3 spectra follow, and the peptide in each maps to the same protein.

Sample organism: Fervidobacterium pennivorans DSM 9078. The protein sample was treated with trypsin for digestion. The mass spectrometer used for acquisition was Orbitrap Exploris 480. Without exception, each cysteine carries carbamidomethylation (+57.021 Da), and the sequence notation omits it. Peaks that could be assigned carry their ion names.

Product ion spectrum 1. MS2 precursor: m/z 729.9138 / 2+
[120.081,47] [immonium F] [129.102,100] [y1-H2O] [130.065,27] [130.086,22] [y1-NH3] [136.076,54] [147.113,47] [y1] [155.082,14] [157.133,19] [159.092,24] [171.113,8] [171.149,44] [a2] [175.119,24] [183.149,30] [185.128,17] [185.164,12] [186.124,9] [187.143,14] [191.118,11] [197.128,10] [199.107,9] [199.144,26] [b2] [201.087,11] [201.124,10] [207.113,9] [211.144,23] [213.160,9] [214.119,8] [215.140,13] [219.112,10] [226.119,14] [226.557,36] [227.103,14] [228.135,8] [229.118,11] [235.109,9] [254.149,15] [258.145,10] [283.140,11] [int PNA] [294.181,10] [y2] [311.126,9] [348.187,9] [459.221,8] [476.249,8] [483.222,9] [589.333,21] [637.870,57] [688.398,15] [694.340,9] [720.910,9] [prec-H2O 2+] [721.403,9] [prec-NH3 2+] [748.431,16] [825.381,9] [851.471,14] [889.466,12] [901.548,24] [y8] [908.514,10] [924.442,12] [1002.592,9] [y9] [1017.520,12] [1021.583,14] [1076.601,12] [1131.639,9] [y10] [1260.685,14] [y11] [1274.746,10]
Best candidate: VVEETPNAIVIFK, probability 0.99

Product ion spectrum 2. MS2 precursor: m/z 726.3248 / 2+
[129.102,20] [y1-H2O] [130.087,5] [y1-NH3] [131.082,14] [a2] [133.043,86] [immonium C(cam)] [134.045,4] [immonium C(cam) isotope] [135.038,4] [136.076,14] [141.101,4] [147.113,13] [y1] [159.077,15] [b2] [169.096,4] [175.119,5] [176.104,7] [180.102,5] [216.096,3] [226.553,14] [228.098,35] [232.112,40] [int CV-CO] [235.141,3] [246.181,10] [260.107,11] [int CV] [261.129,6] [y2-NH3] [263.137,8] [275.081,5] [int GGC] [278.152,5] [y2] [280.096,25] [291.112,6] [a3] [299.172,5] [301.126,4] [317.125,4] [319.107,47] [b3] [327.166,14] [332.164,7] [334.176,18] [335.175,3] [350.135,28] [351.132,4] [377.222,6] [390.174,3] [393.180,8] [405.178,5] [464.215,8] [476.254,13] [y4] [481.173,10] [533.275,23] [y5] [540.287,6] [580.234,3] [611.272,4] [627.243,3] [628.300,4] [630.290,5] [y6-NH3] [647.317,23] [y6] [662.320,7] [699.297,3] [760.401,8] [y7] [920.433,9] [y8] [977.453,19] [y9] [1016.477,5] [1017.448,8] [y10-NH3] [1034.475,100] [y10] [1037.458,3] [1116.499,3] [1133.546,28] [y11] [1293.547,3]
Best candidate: SACVGGCINGPTMK, probability 0.99

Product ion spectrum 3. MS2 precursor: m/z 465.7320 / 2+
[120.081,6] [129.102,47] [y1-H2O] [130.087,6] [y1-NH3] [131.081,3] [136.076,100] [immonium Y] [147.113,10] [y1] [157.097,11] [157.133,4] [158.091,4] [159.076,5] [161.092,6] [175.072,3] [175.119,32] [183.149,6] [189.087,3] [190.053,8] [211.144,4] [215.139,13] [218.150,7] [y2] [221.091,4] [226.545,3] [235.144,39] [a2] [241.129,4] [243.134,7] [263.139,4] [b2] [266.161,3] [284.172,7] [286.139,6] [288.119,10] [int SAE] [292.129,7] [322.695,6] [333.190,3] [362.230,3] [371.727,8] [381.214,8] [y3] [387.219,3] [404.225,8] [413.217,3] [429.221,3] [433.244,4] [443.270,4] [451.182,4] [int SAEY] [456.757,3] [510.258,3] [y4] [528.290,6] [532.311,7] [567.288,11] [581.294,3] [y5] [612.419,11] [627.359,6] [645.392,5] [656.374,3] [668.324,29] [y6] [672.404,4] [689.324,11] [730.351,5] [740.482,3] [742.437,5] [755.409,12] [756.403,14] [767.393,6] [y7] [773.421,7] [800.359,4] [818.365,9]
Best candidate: YVSAEYAK, probability 0.99

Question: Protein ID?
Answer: Iron only hydrogenase large subunit (Ferpe_0857, H9UBS8).

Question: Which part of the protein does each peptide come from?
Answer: YVSAEYAK (127-134), SACVGGCINGPTMK (304-317), VVEETPNAIVIFK (429-441).

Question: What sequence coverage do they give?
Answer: Coverage: 35 of 574 residues, 6%.